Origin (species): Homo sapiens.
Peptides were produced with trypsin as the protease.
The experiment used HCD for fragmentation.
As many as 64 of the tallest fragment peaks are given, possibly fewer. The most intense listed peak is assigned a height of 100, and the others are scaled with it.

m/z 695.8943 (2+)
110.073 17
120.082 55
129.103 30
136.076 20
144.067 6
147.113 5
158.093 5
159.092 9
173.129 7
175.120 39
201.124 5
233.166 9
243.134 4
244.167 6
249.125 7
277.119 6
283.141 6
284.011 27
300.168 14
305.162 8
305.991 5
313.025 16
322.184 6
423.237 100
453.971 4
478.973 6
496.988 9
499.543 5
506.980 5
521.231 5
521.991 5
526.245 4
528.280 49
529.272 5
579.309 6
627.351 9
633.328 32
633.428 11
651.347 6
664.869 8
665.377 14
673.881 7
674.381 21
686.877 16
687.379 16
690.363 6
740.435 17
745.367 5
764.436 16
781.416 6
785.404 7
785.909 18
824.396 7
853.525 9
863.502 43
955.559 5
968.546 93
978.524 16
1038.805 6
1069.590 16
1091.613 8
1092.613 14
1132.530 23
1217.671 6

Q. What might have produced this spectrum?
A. (+42.01)-TRIDVLLDTFR
Confidence in the match: 0.99

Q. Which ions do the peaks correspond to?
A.
120.082,imm F
144.067,b1
158.093,y1-NH3
175.120,y1
249.125,int(TF)
283.141,b2-NH3
300.168,b2
305.162,y2-NH3
322.184,y2
423.237,y3
521.231,y4-NH3
528.280,b4
627.351,b5
651.347,y5
686.877,prec-H2O^2
687.379,prec-NH3^2
740.435,b6
764.436,y6
853.525,b7
863.502,y7
968.546,b8
978.524,y8
1069.590,b9
1091.613,y9

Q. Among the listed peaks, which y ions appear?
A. y1, y2, y3, y5, y6, y7, y8 and y9.

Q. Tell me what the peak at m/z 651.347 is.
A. m/z 651.347 is due to y5, that is, the last 5 residues (LDTFR), charge 1+.

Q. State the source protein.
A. Activating signal cointegrator 1 complex subunit 1 (ASCC1, Q8N9N2), residues 146 to 156.